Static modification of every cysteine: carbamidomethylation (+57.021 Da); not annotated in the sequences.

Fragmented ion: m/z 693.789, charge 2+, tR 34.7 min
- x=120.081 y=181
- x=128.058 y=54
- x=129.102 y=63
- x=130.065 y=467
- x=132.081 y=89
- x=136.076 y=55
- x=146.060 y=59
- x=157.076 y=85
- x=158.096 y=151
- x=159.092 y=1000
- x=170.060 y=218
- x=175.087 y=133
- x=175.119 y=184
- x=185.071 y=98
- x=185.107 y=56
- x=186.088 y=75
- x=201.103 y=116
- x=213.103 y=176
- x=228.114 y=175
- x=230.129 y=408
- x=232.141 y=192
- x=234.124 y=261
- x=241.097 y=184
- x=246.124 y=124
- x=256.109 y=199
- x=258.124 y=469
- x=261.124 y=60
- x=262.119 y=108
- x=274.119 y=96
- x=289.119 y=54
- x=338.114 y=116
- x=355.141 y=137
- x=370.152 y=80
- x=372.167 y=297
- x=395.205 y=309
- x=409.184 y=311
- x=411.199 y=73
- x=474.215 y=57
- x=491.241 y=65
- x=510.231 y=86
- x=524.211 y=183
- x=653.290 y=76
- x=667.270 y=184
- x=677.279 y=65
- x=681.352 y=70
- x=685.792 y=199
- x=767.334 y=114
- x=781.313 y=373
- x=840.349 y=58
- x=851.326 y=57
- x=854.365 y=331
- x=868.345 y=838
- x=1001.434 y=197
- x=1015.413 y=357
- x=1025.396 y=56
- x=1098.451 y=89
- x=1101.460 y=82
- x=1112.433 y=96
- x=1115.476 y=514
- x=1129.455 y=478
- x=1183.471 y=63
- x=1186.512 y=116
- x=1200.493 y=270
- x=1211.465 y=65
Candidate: no peptide assigned
Neutral mass: 1385.563 Da

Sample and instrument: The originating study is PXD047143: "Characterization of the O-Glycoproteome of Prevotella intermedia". The sample was prepared from Prevotella intermedia ATCC 25611 = DSM 20706. Sample details: strain: ATCC 25611. The digest was prepared with trypsin. The mass spectrometer used for acquisition was Orbitrap Fusion Lumos.